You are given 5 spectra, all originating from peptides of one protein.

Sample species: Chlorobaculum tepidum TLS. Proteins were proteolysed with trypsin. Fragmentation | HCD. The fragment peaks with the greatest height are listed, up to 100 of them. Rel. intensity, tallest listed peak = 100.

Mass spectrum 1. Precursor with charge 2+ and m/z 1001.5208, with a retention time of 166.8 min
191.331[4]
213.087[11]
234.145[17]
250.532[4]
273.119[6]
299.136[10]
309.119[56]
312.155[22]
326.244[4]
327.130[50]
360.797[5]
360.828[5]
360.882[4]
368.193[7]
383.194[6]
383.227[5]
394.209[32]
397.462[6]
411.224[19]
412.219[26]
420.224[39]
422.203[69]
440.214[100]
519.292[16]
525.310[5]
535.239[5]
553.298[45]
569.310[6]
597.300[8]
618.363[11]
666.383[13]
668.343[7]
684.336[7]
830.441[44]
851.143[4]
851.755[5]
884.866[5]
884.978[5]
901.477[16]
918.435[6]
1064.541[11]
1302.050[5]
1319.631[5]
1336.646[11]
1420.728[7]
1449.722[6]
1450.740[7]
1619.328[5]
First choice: (-17.03)-QGGTLLINSAYAPDVVWSK
Confidence: near certain
Ions assigned:
y2+: 234.145
y3+: 420.224
y4+: 519.292
y5+: 618.363
y7+: 830.441
y8+: 901.477
y9+: 1064.541
y12+: 1336.646
b4+: 327.130
b5+: 440.214
b6+: 553.298
b7+: 666.383
y12-NH3+: 1319.631
b4-H2O+: 309.119
b5-H2O+: 422.203
a4+: 299.136
a5+: 412.219
int. PD: 213.087
int. NSA: 273.119
int. PDV: 312.155
int. APDV: 383.194
int. PDVV: 411.224
int. PDVVW: 597.300
int. PDVVWS: 684.336

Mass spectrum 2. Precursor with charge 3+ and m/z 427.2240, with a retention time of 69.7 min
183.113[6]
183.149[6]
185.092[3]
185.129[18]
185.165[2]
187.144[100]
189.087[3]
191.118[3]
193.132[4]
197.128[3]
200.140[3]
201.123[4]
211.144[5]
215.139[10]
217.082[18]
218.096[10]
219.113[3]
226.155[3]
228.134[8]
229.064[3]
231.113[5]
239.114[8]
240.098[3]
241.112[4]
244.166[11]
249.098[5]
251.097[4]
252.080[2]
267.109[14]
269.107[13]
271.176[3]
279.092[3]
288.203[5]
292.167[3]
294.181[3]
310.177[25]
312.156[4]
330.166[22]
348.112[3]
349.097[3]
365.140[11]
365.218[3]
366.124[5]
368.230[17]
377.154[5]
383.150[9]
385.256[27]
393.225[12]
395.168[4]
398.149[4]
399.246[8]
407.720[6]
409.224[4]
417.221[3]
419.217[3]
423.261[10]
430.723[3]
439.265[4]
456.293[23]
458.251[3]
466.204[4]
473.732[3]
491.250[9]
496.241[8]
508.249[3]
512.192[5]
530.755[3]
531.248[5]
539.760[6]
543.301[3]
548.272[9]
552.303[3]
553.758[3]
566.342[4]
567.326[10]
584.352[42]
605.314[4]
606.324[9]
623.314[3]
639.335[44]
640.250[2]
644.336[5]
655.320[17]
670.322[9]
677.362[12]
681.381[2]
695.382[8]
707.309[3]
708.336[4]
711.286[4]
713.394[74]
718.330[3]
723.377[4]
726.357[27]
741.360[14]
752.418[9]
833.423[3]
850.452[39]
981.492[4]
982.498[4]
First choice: ALNMHEQAPLR
Confidence: near certain
Ions assigned:
y2+: 288.203
y3+: 385.256
y3++: 193.132
y4+: 456.293
y5+: 584.352
y6+: 713.394
y7+: 850.452
y8+: 981.492
y8++: 491.250
y9++: 548.272
b2+: 185.129
y3-NH3+: 368.230
y4-NH3+: 439.265
y5-NH3+: 567.326
y6-H2O+: 695.382
y7-NH3+: 833.423
y7-NH3++: 417.221
y9-NH3++: 539.760
a3+: 271.176
int. HEQ-H2O: 377.154
int. NMH: 383.150
int. HEQ: 395.168
int. MHE: 398.149
int. HEQA: 466.204
int. NMHE: 512.192
y8+ M+1: 982.498
Likely also present: TLSELYK, 2+, precursor 427.24. Ions: b2+ 215.139, y2+ 310.177, y3+ 423.261, y4+ 552.303, y5+ 639.335, y6+ 752.418

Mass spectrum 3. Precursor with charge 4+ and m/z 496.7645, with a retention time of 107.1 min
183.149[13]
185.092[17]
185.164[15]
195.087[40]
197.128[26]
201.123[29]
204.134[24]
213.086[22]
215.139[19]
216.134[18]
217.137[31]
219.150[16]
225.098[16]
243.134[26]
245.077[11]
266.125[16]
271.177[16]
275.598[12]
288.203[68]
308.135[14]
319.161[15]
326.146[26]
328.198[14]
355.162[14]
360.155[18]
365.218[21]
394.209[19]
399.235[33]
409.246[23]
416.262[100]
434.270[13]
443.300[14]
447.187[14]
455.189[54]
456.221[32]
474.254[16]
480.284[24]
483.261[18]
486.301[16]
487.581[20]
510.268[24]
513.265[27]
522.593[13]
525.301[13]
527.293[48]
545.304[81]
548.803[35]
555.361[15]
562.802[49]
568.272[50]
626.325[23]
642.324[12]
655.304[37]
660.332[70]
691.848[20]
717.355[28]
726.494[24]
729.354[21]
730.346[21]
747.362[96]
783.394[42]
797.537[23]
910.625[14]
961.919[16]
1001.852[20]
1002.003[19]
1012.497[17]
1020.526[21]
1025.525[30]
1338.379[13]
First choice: TSHEISKIEVLSDEQIR
Confidence: near certain
Ions assigned:
y2+: 288.203
y3+: 416.262
y4+: 545.304
y5+: 660.332
y6+: 747.362
b3+: 326.146
b4+: 455.189
b5+: 568.272
b6+: 655.304
b7+: 783.394
b9+: 1025.525
b9++: 513.265
b10++: 562.802
y2-NH3+: 271.177
y3-NH3+: 399.235
y4-H2O+: 527.293
y5-H2O+: 642.324
y6-H2O+: 729.354
b3-H2O+: 308.135
int. IS: 201.123
int. EI-CO: 215.139
int. SK: 216.134
int. SH: 225.098
int. EI: 243.134
int. DE: 245.077

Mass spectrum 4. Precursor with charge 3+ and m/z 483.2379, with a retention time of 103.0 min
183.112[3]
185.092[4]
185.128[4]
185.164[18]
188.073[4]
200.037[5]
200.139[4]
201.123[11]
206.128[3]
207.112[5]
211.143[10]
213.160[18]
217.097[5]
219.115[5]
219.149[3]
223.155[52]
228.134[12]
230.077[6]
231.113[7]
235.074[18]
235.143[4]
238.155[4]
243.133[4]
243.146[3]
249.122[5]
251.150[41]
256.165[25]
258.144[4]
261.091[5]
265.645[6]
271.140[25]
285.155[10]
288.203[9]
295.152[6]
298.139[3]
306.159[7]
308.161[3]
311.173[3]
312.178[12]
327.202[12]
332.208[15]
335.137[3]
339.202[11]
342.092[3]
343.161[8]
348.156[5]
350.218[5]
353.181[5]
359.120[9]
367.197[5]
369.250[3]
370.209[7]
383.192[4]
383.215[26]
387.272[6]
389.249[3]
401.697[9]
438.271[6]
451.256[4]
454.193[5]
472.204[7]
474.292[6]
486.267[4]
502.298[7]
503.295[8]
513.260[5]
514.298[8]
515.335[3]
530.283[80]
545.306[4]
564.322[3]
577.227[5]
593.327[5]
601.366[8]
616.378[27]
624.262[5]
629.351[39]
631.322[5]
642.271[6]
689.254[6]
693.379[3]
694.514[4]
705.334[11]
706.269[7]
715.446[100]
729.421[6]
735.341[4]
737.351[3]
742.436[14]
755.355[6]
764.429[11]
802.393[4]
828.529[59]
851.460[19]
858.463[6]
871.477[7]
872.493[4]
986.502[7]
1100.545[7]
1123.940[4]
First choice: SM(+15.99)INDELVFAHR
Confidence: near certain
Ions assigned:
y2+: 312.178
y3+: 383.215
y4+: 530.283
y4++: 265.645
y5+: 629.351
y6+: 742.436
y7+: 871.477
y8+: 986.502
y9+: 1100.545
b2+: 235.074
b3+: 348.156
b5+: 577.227
b6+: 706.269
y2-NH3+: 295.152
y4-NH3+: 513.260
b6-CH4SO+: 642.271
b7-CH4SO+: 755.355
int. IND: 343.161
int. NDE: 359.120
int. INDE: 472.204

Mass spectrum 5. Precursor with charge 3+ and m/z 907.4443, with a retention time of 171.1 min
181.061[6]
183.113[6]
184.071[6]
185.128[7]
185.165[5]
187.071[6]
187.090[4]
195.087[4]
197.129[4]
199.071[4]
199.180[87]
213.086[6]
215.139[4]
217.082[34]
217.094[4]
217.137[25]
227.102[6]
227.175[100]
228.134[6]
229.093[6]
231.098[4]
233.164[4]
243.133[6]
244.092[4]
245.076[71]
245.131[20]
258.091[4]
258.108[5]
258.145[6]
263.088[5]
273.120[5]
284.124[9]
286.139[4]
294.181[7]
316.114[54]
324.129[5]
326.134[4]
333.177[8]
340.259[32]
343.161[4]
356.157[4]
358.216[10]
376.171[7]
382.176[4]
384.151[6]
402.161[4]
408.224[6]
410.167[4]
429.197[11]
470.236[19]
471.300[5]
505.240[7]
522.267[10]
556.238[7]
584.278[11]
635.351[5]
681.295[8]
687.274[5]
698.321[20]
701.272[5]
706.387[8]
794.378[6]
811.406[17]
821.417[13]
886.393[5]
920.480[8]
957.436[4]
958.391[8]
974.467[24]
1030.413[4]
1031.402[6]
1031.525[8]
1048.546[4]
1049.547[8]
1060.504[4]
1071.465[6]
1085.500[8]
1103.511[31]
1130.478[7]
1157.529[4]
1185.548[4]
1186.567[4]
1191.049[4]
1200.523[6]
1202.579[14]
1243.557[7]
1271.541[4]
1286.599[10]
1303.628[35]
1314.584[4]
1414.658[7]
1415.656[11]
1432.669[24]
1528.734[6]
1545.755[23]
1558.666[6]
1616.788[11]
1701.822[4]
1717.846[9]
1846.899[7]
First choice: IIIMMGSGAETALETVEYLNNHGEK
Confidence: near certain
Ions assigned:
y3+: 333.177
y4+: 470.236
y5+: 584.278
y6+: 698.321
y7+: 811.406
y8+: 974.467
y9+: 1103.511
y10+: 1202.579
y11+: 1303.628
y12+: 1432.669
y13+: 1545.755
y14+: 1616.788
y15+: 1717.846
y22++: 1191.049
b2+: 227.175
b3+: 340.259
b4+: 471.300
y2-H2O+: 258.145
y6-NH3+: 681.295
y7-NH3+: 794.378
y8-NH3+: 957.436
y9-H2O+: 1085.500
y10-NH3+: 1185.548
y11-NH3+: 1286.599
y12-H2O+: 1414.658
y12-NH3+: 1415.656
y13-NH3+: 1528.734
a2+: 199.180
int. AL: 185.128
int. GE: 187.071
int. HG: 195.087
int. ET-H2O: 213.086
int. LE-CO: 215.139
int. IM-CO: 217.137
int. LN: 228.134
int. NN: 229.093
int. ET: 231.098
int. LE: 243.133
int. IM: 245.131
int. GAE: 258.108
int. MM: 263.088
int. GSGA: 273.120
int. HGE: 324.129
int. IIM: 358.216
int. IMM: 376.171
int. YLNN: 505.240

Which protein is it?
Pyruvate flavodoxin/ferrodoxin oxidoreductase (nifJ, Q8KC02).

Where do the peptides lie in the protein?
TSHEISKIEVLSDEQIR (176-192), SMINDELVFAHR (193-204), IIIMMGSGAETALETVEYLNNHGEK (272-296), QGGTLLINSAYAPDVVWSK (511-529), ALNMHEQAPLR (772-782).

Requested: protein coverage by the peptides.
Coverage by residue: 84 of 1185 (7%).